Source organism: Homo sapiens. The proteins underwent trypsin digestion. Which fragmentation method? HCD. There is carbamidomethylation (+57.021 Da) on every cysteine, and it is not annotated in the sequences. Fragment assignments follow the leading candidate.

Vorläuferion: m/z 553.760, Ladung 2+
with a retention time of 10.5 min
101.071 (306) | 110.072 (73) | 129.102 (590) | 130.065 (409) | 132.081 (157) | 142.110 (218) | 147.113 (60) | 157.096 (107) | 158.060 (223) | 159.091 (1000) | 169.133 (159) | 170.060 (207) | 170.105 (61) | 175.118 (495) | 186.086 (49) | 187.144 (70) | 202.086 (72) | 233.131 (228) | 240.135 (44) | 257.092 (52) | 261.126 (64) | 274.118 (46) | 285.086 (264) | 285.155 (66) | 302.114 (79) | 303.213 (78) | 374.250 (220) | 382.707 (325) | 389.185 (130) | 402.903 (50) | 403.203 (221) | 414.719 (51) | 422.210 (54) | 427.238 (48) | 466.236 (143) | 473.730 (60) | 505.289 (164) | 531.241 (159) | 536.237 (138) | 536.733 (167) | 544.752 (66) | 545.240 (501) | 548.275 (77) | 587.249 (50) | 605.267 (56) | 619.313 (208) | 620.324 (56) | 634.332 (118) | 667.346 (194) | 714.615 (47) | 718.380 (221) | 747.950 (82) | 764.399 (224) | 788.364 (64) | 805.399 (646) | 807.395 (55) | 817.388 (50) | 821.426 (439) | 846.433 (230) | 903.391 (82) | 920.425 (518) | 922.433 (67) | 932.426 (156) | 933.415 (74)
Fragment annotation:
y1 175.118
y2 303.213
y3 374.250
y4 505.289
y5 634.332
y7 805.399
y7²⁺ 403.203
y8 920.425
b2 302.114
y7-NH3 788.364
y8-NH3 903.391
a2 274.118
parent-H2O²⁺ 544.752
parent-NH3²⁺ 545.240
imm(W) 159.091
Sequence: WDGNEMAKR
Confidence: 90%
Modifications: none
Molecular formula: C46H71N15O15S
Calculated monoisotopic mass: 1105.4975 Da
Backbone bonds with an ion: 7 of 8
Measured neutral mass: 1105.505 Da
Residues the ladder does not order: G3-N4